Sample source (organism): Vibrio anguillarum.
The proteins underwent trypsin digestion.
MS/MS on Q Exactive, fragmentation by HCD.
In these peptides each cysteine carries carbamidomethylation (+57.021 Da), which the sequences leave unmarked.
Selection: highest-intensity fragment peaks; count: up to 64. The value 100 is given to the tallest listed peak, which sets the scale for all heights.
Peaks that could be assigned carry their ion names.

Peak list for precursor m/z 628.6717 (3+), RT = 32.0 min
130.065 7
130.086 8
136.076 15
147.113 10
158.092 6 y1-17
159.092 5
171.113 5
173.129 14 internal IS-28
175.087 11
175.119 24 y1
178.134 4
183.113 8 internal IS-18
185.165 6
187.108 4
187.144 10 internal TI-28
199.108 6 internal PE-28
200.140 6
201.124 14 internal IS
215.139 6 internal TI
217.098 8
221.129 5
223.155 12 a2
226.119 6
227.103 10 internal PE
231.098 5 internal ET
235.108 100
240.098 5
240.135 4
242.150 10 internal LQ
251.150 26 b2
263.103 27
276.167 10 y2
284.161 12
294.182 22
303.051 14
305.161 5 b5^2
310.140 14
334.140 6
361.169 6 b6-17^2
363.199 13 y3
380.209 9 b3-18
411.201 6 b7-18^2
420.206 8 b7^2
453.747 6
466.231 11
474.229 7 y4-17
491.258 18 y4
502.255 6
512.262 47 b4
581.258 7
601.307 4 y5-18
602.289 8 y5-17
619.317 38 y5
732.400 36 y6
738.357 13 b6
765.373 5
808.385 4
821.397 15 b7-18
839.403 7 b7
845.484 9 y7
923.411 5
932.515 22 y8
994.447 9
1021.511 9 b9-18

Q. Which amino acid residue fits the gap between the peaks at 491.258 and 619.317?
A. A gap of 128.059 fits glutamine (Q), residue mass 128.059.

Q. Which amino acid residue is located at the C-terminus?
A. The residue is arginine (R).

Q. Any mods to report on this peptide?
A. None.

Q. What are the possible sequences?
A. HLFNPETISLLQQSTR
P(correct): 0.99
Probable second peptide in the scan: DFADNLDGDFK [z=2] - 147.113 y1, 263.103 b2, 294.182 y2, 334.140 b3, 466.231 y4, 581.258 y5, 808.385 y7, 923.411 y8, 994.447 y9